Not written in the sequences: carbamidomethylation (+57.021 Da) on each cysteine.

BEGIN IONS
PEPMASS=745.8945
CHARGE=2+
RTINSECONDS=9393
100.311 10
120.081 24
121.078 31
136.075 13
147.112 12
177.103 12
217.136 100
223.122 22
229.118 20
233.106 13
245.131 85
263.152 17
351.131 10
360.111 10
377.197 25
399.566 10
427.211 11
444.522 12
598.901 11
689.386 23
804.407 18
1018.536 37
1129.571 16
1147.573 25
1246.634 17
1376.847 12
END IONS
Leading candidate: MLVETLDGALDSVK
Confidence in the match: 0.90
Elemental formula: C64H111N15O23S | Share of listed intensity explained: 59% | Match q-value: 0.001 | Source protein: methylenetetrahydrofolate reductase (NADH) (LOC112276809, A9U4S7) | Position in protein: 87-100 | Protein's organism: Physcomitrium patens | Measured neutral mass: 1489.774 Da | Residues whose order the peaks leave open: M1-L2, T5-L6, G8-V13
Fragment matches: 217.136: a2 | 245.131: b2 | 1018.536: y10 | 1147.573: y11 | 689.386: y7 | 229.118: VE internal | 804.407: y8 | 1246.634: y12 | 1129.571: y11-H2O | 147.112: y1

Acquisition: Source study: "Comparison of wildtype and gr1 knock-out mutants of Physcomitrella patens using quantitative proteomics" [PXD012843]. The sample was sourced from Physcomitrium patens. Sample conditions: material: protonema; treatment: high light; time: 1 h; mixed genotypes: wild type background (plastid roGFP2 sensor line) and gr1 knockout. The proteins had been digested by trypsin. For these measurements the instrument was Q Exactive and fragmentation was done by HCD.